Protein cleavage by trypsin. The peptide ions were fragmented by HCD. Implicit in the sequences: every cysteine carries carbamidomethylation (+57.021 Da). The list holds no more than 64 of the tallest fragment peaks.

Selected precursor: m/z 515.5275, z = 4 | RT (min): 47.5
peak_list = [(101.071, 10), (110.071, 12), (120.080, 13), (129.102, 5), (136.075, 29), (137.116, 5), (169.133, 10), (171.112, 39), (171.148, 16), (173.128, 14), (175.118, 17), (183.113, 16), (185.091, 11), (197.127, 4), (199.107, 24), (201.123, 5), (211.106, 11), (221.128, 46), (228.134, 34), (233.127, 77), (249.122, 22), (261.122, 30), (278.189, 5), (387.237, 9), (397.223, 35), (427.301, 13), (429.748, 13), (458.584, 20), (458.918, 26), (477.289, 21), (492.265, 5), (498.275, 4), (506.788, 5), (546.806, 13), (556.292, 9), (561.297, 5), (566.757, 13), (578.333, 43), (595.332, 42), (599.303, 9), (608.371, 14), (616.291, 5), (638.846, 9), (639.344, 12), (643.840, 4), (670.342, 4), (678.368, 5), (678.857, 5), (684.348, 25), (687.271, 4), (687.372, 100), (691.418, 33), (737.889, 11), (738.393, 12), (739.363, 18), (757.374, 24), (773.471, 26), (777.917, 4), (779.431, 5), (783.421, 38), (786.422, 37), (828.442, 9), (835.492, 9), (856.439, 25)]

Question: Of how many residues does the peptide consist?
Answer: Length: 18 residues.

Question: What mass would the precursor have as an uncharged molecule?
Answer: The expression (m/z − 1.00728) × 4 evaluates to 2058.081 Da.

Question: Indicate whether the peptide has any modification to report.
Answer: Nope.

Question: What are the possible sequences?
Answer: LNPYPTPSPPHPLYPGRR (confidence 0.99)

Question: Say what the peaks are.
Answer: 687.372 [y12++], 595.332 [y10++], 786.422 [y14++], 397.223 [y10+++], 228.134 [b2], 136.075 [Imm-Y], 458.918 [y12+++ isotope], 458.584 [y12+++], 175.118 [y1], 429.748 [y7++], 546.806 [y9++], 110.071 [Imm-H], 639.344 [y11++ isotope], 738.393 [y13++ isotope], 211.106 [b2-NH3], 737.889 [y13++], 638.846 [y11++], 678.368 [y12-H2O++], 492.265 [y13+++], 678.857 [y12-NH3++], 777.917 [y14-NH3++], 498.275 [y8++]

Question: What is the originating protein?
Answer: Tight junction-associated protein 1 (TJAP1, Q5JTD0), residues 313 to 330.

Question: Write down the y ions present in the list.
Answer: y1, y7, y8, y9, y10, y11, y12, y13 and y14.

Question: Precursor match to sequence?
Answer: The m/z calculates to 515.5273, so the error is +0.5 ppm.

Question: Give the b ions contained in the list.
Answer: b2.